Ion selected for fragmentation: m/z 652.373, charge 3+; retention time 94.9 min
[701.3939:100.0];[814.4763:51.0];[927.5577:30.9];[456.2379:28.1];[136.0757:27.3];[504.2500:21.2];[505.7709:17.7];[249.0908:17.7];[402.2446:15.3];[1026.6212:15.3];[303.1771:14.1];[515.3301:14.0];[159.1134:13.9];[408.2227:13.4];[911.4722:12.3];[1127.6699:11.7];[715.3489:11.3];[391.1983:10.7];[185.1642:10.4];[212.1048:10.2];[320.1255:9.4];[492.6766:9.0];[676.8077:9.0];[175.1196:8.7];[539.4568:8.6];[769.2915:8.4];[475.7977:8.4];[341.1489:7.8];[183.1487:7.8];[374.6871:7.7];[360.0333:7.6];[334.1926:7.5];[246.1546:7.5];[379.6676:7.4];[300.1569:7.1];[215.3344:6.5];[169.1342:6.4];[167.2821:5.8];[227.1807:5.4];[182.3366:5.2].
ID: M(+15.99)TALAPNLTVLLGELVGAR
Assignment confidence: confident
Modified residues: oxidation on M1
Formula: C86H151N23O26S
Calculated monoisotopic mass: 1954.0921 Da
What each peak is: y1 175.1196, PN internal 212.1048, y2 246.1546, b2 249.0908, LGE internal 300.1569, y3 303.1771, b3 320.1255, y4 402.2446, b5 504.2500, y5 515.3301, y7 701.3939, b7 715.3489, y8 814.4763, b9-H2O 911.4722, y9 927.5577, y10 1026.6212, y11 1127.6699

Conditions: Cleaved with trypsin. MS/MS fragmentation: HCD.